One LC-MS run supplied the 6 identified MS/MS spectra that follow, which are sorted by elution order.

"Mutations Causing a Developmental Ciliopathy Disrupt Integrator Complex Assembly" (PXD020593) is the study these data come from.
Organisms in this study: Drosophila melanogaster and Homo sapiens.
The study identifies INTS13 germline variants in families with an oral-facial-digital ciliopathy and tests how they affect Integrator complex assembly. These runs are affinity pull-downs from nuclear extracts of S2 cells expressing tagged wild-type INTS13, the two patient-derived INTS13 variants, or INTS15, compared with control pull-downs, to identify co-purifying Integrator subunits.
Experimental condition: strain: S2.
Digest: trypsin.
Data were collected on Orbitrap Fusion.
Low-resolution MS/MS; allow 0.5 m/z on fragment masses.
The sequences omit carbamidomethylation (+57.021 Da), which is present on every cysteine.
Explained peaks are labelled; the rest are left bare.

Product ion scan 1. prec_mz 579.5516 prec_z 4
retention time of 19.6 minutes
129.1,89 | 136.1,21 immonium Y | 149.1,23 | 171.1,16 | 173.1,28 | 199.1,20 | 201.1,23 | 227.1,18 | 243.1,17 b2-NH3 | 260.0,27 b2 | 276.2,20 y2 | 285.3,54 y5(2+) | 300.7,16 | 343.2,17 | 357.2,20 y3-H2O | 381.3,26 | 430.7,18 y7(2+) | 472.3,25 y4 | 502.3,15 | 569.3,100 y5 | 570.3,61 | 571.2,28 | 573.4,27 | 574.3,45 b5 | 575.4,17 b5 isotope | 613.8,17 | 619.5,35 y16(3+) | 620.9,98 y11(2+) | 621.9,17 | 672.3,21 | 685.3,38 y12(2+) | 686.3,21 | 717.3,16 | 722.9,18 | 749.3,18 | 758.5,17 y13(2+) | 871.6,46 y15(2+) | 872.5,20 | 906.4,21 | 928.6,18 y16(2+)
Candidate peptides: {"MQTVNPEFKPPADYKPPVTR": 0.99}
Chemical formula: C105H163N27O30S | Calculated mass: 2314.1780 Da | Precursor error: -0.3 ppm | Matched intensity: 52% | Neutral mass: 2314.177 Da

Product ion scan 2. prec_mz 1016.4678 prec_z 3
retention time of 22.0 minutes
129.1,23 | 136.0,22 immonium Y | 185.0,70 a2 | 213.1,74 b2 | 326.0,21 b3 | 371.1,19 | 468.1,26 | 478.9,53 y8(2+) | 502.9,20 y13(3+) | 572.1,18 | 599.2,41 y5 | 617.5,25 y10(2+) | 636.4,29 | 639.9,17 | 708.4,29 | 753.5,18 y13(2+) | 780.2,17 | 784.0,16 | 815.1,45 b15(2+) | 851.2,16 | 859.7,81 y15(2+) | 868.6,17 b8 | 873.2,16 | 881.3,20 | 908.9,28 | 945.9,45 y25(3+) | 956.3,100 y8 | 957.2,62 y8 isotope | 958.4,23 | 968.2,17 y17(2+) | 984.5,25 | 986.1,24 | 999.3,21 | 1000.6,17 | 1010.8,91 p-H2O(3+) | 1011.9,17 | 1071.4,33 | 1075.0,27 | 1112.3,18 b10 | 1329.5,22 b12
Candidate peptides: {"LVLATTLREDGCPDSGEYNPMEHEGTR": 0.90}
Chemical formula: C126H199N37O47S2 | Calculated mass: 3046.3760 Da | Precursor error: +1.8 ppm | Matched intensity: 65% | Neutral mass: 3046.382 Da

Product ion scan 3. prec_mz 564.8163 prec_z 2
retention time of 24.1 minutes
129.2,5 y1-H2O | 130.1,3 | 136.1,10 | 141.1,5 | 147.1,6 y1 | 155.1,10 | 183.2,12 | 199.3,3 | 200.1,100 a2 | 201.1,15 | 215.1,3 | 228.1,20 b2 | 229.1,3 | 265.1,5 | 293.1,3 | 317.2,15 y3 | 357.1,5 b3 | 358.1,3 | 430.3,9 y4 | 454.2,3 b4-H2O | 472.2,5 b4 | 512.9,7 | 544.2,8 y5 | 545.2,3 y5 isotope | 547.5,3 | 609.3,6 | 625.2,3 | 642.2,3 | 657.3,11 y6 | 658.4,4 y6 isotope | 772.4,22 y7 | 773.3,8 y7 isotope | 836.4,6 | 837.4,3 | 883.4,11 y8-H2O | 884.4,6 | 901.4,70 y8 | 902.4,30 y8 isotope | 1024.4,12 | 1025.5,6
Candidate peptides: {"NIEDLNIGLK": 0.99}
Chemical formula: C49H85N13O17 | Calculated mass: 1127.6186 Da | Precursor error: -0.5 ppm | Matched intensity: 72% | Neutral mass: 1127.618 Da

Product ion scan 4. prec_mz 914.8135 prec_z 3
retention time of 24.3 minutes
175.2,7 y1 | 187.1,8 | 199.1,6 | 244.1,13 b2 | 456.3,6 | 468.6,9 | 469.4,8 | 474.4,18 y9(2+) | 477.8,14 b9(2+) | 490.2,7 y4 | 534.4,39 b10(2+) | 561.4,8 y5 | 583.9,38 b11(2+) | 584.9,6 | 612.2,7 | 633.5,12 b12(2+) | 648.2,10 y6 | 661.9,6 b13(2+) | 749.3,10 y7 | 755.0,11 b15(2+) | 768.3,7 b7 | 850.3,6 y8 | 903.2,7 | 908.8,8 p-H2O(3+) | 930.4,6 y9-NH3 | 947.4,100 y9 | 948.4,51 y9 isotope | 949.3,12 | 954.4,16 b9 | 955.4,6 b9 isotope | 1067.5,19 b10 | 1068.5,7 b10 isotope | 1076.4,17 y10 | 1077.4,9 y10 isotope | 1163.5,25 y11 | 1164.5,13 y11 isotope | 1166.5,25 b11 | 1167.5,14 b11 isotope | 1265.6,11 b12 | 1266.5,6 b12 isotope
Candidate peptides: {"SRPGQLESVLVVGEGASEPTTSATTLR": 0.99}
Chemical formula: C115H196N34O43 | Calculated mass: 2741.4196 Da | Precursor error: -0.3 ppm | Matched intensity: 89% | Neutral mass: 2741.419 Da

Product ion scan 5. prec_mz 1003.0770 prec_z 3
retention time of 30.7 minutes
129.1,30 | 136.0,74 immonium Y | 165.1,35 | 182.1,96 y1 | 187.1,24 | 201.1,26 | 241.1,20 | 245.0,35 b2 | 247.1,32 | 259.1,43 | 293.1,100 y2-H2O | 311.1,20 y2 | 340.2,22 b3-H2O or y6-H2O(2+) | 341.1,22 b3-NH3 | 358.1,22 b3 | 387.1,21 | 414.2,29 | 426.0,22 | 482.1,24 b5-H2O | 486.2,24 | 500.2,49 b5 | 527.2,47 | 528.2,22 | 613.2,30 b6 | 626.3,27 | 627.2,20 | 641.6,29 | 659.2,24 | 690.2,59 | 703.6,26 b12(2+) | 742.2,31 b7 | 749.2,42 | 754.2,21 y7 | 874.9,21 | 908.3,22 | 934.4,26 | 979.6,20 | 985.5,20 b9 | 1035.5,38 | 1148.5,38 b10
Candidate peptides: {"EDLAALEKDYEEVGMDSGDGEGEGAEEY": 0.90}
Chemical formula: C124H183N29O56S | Calculated mass: 3006.2084 Da | Precursor error: +0.3 ppm | Matched intensity: 47% | Neutral mass: 3006.209 Da

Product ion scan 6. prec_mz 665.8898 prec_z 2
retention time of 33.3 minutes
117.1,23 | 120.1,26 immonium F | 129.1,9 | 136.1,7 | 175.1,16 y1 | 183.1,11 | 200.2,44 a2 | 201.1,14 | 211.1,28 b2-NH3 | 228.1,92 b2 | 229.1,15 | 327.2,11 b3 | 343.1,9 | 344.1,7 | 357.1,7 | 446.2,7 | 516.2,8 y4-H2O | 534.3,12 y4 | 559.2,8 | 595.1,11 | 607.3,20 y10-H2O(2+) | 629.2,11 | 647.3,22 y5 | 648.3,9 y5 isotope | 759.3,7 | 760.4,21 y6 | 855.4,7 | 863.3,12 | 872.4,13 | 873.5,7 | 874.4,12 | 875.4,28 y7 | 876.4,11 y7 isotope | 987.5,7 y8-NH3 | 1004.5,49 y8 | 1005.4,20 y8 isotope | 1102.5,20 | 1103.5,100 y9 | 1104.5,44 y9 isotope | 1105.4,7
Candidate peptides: {"VQVEDIIFLVR": 0.90, "VQVEDIVFLIR": 0.05}
Chemical formula: C62H103N15O17 | Calculated mass: 1329.7656 Da | Precursor error: -0.4 ppm | Matched intensity: 72% | Neutral mass: 1329.765 Da